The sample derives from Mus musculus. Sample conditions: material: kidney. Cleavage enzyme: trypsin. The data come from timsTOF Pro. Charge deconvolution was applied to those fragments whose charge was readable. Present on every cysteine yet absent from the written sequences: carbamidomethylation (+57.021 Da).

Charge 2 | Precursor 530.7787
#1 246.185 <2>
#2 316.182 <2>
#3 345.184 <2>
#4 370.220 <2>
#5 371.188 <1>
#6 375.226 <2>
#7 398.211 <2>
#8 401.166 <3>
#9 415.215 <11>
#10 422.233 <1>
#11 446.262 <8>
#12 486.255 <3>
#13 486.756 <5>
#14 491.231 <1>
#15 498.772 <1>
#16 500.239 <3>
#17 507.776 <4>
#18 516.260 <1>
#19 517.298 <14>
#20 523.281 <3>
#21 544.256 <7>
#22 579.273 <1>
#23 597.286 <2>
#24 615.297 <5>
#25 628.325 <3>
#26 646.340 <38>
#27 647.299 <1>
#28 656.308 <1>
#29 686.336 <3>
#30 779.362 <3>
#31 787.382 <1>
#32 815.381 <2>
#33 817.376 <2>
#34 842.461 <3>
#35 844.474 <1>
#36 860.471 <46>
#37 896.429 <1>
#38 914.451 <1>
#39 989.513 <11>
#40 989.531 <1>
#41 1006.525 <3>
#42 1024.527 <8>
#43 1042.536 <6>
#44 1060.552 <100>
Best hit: AEK[hydroxyisobutyryl]EAAEVK
Reliability: 0.90
Mods: hydroxyisobutyrylation on K3; Theoretical neutral mass: 1059.5448 Da; Error: -1.8 ppm; Cleavages seen: 8 of 8; Source protein: Mitochondrial proton/calcium exchanger protein (Letm1, Q9Z2I0); Organism: Mus musculus; Observed mass: 1059.543 Da
Ions assigned: 246.185: y2, 375.226: y3, 401.166: EAAE internal, 415.215: b3, 422.233: y7-NH3²⁺, 446.262: y4, 486.255: y8-H2O²⁺, 486.756: y8-NH3²⁺, 517.298: y5, 544.256: b4, 597.286: b5-H2O, 615.297: b5, 628.325: y6-H2O, 646.340: y6, 686.336: b6, 787.382: a7, 815.381: b7, 842.461: y7-H2O, 860.471: y7, 896.429: b8-H2O, 914.451: b8, 989.513: y8, 1060.552: parent